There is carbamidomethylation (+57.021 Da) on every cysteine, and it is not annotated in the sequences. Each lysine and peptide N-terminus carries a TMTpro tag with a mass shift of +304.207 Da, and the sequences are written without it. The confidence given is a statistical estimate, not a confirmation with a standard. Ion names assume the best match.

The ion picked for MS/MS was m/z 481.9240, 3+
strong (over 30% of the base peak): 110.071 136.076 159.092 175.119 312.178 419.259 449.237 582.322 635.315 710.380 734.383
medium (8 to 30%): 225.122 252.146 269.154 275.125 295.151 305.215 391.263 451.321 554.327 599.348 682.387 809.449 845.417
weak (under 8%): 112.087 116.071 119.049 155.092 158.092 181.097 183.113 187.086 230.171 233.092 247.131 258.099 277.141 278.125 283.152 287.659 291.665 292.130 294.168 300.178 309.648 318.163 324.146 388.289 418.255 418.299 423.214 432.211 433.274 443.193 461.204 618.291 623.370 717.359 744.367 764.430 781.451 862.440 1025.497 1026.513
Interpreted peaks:
110.071 immonium H
112.087 immonium R-NH3
136.076 immonium Y
158.092 y1-NH3
159.092 immonium W
175.119 y1
225.122 y3++
247.131 int HH-CO
275.125 int HH
292.130 int YQ
294.168 y2-H2O
295.151 y2-NH3
305.215 cleaved tag
309.648 y4-NH3++
312.178 y2
318.163 y4++
324.146 int WH
391.263 a1
419.259 b1
423.214 y6-NH3++
432.211 y3-NH3
449.237 y3
461.204 int WHH
554.327 a2
582.322 b2
618.291 y4-NH3
635.315 y4
682.387 a3
710.380 b3
717.359 y5-NH3
734.383 y5
781.451 a4
809.449 b4
845.417 y6-NH3
862.440 y6
1025.497 y7
Peptide call: NYQVWHHR, probability 99%
Monoisotopic mass: 1442.7492 Da; Mass error: +0.7 ppm; Share of listed intensity explained: 86%; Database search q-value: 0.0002; Protein: Protein farnesyltransferase/geranylgeranyltransferase type-1 subunit alpha (FNTA, P49354); Residues: 165-172; Neutral mass: 1442.750 Da

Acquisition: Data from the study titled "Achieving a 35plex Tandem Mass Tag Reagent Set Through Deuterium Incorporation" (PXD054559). The sample originates from Homo sapiens. Sample details: material: cells. The proteins were cleaved with trypsin. Note that fragmentation was by HCD.